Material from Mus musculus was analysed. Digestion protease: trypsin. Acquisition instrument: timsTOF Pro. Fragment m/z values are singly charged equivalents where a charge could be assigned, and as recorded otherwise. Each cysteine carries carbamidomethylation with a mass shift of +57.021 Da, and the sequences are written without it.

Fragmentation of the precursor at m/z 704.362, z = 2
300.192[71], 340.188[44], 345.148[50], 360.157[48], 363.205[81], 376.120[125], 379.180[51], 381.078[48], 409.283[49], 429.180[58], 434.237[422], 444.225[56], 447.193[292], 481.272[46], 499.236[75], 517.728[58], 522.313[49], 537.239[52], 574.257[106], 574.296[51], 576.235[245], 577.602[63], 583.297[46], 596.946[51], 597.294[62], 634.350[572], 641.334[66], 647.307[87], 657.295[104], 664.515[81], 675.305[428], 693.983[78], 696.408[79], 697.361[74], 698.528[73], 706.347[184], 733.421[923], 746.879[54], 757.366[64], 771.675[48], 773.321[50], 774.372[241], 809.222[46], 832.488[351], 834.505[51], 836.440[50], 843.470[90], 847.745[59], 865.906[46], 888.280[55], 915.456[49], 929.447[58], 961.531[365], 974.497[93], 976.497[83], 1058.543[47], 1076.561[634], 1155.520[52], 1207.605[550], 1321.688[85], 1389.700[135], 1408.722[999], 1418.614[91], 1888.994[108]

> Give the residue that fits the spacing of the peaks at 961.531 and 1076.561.
Observed 115.030, residue mass 115.027, matched to aspartate (D).

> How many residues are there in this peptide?
12 residues.

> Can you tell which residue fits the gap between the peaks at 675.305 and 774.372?
Between the peaks lies a gap of 99.067, matching valine (V), for which the residue mass is 99.068.

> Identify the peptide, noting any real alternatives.
SLMDEVVK[Lactyl]ATSR (0.90)

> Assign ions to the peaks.
300.192 (int VK[Lactyl]); 363.205 (y_3); 376.120 (int MDE); 429.180 (b_4-H2O); 434.237 (y_4); 447.193 (b_4); 481.272 (y_8²⁺); 576.235 (b_5); 634.350 (y_5); 647.307 (a_6); 657.295 (b_6-H2O); 675.305 (b_6); 733.421 (y_6); 774.372 (b_7); 832.488 (y_7); 961.531 (y_8); 974.497 (b_8); 1058.543 (y_9-H2O); 1076.561 (y_9); 1207.605 (y_10)

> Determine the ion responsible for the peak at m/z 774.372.
The peak at m/z 774.372 belongs to b_7, i.e. the first 7 residues (SLMDEVV), charge 1+.

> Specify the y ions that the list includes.
y3, y4, y5, y6, y7, y8, y9 and y10.